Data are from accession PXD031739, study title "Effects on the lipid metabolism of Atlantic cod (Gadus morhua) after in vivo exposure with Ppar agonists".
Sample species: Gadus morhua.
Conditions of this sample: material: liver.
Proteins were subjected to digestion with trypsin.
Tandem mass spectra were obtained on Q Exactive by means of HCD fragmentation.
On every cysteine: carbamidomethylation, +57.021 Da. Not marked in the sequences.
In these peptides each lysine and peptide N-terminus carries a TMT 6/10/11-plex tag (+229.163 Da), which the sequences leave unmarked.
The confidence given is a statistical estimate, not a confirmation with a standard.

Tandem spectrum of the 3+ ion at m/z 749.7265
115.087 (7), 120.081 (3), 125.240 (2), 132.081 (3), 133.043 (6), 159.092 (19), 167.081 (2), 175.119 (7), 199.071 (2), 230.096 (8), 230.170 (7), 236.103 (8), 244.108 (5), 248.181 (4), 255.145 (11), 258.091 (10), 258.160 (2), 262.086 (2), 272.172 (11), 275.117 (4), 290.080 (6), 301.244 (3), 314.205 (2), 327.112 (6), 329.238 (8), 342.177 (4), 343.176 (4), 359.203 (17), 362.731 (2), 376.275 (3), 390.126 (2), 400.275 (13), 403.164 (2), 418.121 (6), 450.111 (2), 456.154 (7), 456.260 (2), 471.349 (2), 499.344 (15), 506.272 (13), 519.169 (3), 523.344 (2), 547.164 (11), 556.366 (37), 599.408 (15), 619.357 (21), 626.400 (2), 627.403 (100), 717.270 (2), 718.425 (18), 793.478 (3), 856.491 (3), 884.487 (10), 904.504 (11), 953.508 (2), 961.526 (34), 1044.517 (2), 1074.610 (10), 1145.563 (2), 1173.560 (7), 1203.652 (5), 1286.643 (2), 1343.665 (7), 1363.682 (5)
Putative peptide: VAVGAPCCELGWVLFSPR
P(correct): 0.99
Also possible: none in contention
Modifications: only the fixed ones; Formula: C99[13C]4H160N25[15N]O26S2; Calculated monoisotopic mass: 2246.1543 Da; Mass error: +1.5 ppm; Share of listed intensity explained: 88%; Bond coverage: 16 of 17; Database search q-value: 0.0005; Protein: C-type lectin domain-containing protein (A0A8C5ACS5); Measured neutral mass: 2246.158 Da; Order taken from the database: P6-C7
Fragment matches:
175.119,y1
272.172,y2
359.203,y3
506.272,y4
619.357,y5
718.425,y6
904.504,y7
961.526,y8
1074.610,y9
1203.652,y10
1363.682,y11
329.238,b1
400.275,b2
499.344,b3
556.366,b4
627.403,b5
884.487,b7
1044.517,b8
1173.560,b9
1286.643,b10
1343.665,b11
255.145,y2-17
342.177,y3-17
301.244,a1
471.349,a3
599.408,a5
856.491,a7
1145.563,a9
230.096,PC-28 internal
244.108,GW internal
258.091,PC internal
262.086,CE-28 internal
290.080,CE internal
343.176,GWV internal
403.164,CEL internal
418.121,PCC internal
450.111,CCE internal
456.260,LGWV internal
547.164,PCCE internal
717.270,PCCELG internal
120.081,immonium F
133.043,immonium C(cam)
159.092,immonium W
230.170,whole tag